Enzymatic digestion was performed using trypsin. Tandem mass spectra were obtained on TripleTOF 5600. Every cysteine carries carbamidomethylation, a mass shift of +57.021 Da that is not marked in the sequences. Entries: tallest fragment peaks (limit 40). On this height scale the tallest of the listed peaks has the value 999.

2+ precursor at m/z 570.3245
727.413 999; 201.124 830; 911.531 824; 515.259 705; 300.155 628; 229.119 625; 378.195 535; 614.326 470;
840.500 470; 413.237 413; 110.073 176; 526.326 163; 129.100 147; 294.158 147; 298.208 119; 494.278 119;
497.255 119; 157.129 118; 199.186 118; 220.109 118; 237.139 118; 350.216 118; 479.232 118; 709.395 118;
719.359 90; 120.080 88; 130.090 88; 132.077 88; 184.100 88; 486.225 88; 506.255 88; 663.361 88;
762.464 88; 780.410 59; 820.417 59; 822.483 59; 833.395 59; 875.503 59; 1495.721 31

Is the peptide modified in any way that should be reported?
Modifications to report: none.

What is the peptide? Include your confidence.
DLALLVHGSSK [secure]

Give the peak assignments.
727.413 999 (y7); 201.124 830 (a2); 911.531 824 (y9); 515.259 705 (y5); 300.155 628 (b3); 229.119 625 (b2); 378.195 535 (y4); 614.326 470 (y6);
840.500 470 (y8); 413.237 413 (b4); 110.073 176 (Imm-H); 526.326 163 (b5); 129.100 147 (unknown); 294.158 147 (VHG internal); 298.208 119 (unknown); 494.278 119 (unknown);
497.255 119 (y5-H2O); 157.129 118 (unknown); 199.186 118 (unknown); 220.109 118 (unknown); 237.139 118 (unknown); 350.216 118 (unknown); 479.232 118 (unknown); 709.395 118 (y7-H2O);
719.359 90 (unknown); 120.080 88 (unknown); 130.090 88 (unknown); 132.077 88 (unknown); 184.100 88 (unknown); 486.225 88 (unknown); 506.255 88 (unknown); 663.361 88 (unknown);
762.464 88 (b7); 780.410 59 (unknown); 820.417 59 (unknown); 822.483 59 (y8-H2O); 833.395 59 (unknown); 875.503 59 (unknown); 1495.721 31 (unknown)

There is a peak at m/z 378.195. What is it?
The peak at m/z 378.195 belongs to y4, i.e. the last 4 residues (GSSK), charge 1+.